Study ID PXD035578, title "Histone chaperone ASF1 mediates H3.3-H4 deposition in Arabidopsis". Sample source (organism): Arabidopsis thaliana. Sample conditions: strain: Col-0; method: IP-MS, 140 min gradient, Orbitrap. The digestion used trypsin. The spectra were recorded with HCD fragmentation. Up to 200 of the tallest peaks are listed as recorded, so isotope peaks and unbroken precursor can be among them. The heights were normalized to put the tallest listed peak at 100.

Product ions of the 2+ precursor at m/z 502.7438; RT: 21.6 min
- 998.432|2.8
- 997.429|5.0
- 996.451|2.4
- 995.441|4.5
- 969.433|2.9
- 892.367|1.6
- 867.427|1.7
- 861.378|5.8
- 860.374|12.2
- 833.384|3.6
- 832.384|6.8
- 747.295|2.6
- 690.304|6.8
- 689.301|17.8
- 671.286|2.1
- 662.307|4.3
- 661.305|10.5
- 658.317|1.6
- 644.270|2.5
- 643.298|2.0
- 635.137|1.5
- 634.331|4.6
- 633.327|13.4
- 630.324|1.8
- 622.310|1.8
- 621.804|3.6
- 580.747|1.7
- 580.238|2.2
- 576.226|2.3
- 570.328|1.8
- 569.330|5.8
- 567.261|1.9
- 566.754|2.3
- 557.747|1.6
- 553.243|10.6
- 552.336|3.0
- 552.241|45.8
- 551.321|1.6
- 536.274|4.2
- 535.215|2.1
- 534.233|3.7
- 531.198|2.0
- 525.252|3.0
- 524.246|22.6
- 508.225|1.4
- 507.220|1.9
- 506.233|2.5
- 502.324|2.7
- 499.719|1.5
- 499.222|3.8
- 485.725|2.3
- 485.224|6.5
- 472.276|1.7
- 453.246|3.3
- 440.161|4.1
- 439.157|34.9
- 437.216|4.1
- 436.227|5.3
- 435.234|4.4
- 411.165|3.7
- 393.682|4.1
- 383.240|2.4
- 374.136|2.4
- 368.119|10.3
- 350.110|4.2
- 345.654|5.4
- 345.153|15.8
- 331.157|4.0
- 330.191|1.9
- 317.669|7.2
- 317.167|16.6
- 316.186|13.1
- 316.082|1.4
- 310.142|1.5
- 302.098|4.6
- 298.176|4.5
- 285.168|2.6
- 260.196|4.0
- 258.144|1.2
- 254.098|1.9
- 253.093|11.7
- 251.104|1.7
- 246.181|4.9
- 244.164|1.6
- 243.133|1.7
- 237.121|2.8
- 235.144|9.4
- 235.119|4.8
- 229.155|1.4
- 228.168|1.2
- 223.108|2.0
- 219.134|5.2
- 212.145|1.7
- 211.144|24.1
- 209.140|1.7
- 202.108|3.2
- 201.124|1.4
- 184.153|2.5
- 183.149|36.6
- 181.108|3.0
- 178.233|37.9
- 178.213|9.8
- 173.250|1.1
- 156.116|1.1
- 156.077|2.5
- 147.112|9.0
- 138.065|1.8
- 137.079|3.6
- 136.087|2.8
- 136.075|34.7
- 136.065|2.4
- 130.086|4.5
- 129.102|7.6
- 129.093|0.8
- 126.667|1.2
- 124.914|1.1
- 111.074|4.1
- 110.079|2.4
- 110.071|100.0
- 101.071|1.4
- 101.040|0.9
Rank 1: HDDAIHPLS
Probability: 0.99
Mods: none
Chemical formula: C43H65N13O15
Precursor error: +0.7 ppm
Bonds covered: 7 of 8
Precursor neutral mass: 1003.473 Da
Order not shown by the fragments: L8-S9
Peak annotations: Imm-H = 110.07, Imm-H isotope = 111.07, int. PL-CO = 183.15, int. PL-CO isotope = 184.15, y2-H2O = 201.12, int. PL = 211.14, int. PL isotope = 212.15, y2 = 219.13, int. HP = 235.12, b2 = 253.09, b2 isotope = 254.10, y3-H2O = 298.18, int. DDA = 302.10, y3 = 316.19, b6++ = 345.15, b6++ isotope = 345.65, b3-H2O = 350.11, b3 = 368.12, b7++ = 393.68, a4 = 411.17, y4-H2O = 435.23, int. DAIH = 437.22, b4 = 439.16, b4 isotope = 440.16, y4 = 453.25, a5 = 524.25, a5 isotope = 525.25, b5-H2O = 534.23, b5 = 552.24, b5 isotope = 553.24, a6 = 661.31, a6 isotope = 662.31, b6-H2O = 671.29, b6 = 689.30, b6 isotope = 690.30, y8 = 867.43